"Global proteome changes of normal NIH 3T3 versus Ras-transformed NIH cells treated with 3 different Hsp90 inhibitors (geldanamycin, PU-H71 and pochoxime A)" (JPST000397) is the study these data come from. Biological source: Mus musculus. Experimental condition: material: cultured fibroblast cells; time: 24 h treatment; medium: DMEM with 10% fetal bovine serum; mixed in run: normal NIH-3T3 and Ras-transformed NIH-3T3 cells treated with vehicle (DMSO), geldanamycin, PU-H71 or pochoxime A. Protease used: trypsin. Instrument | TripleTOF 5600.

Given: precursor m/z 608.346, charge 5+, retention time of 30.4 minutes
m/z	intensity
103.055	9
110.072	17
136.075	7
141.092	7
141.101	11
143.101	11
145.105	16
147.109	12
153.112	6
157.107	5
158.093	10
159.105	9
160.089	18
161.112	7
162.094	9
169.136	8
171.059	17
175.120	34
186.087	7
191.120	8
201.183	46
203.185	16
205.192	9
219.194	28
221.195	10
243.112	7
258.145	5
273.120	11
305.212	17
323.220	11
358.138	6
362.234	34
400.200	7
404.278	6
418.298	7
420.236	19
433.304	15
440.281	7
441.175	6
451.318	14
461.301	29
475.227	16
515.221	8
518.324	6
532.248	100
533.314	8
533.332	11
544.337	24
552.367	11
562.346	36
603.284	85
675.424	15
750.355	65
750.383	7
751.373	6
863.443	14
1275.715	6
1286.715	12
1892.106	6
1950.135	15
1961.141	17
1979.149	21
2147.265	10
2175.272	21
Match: [+304.2054]-GVTIPYRPK[+304.2054]PSSSPVIFAGGQDR, 0.99
Calculated monoisotopic mass: 3036.6970 Da; Explained intensity: 59%; Precursor neutral mass: 3036.694 Da; Stretches of unproven order: P5-S12, P14-V15, G20-D22
Fragment ions: 175.120: y1 +R; 475.227: y4 +GQD; 532.248: y5 +G; 603.284: y6 +A; 750.355: y7 +F; 863.443: y8 +I; 362.234: b1 +[+304.2054]-G; 461.301: b2 +V; 562.346: b3 +T; 675.424: b4 +I; 1892.106: b12; 1979.149: b13 +S; 2175.272: b15 +PV; 157.107: y1-H2O; 158.093: y1-NH3; 273.120: y2-NH3; 400.200: y3-H2O; 515.221: y5-NH3; 544.337: b3-H2O; 1961.141: b13-H2O; 433.304: a2; 2147.265: a15; 186.087: GQ internal; 358.138: GGQD internal; 136.075: imm(Y); 305.212: intact tag